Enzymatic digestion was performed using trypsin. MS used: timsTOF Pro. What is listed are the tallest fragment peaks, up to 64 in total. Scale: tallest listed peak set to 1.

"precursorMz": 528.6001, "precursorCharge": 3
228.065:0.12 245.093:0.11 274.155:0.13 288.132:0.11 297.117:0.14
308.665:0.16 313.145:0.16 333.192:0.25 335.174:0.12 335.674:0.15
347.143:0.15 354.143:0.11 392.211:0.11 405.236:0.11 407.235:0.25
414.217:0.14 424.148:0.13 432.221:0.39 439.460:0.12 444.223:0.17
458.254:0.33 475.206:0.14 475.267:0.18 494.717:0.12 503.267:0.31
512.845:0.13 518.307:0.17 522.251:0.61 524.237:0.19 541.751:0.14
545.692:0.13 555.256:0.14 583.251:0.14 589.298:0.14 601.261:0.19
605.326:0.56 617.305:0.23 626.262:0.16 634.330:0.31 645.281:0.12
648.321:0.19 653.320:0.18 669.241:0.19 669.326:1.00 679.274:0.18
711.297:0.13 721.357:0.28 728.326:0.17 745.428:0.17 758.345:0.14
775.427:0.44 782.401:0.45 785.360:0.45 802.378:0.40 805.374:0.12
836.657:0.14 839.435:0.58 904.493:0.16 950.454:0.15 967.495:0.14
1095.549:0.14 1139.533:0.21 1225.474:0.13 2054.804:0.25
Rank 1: FNVAANQGLFDLM[+15.9949]K (99%)
Mods: oxidation on M13
Elemental formula: C71H110N18O21S
Calculated mass: 1582.7814 Da
Explained intensity: 48%
Bond coverage: 8 of 13
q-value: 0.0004
Measured neutral mass: 1582.778 Da
Fragment assignments:
| m/z | ion |
|---|---|
| 245.09 | b2-NH3 |
| 333.19 | a3 |
| 335.17 | y5++ |
| 407.24 | y3 |
| 414.22 | b4-H2O |
| 432.22 | b4 |
| 475.27 | a5 |
| 503.27 | b5 |
| 522.25 | y4 |
| 605.33 | y5-CH4SO |
| 617.31 | b6 |
| 653.32 | y12-NH3++ |
| 669.33 | y5 |
| 728.33 | b7-NH3 |
| 782.40 | y6 |
| 785.36 | b8-NH3 |
| 802.38 | b8 |
| 839.44 | y7 |
| 950.45 | y8-NH3 |
| 967.50 | y8 |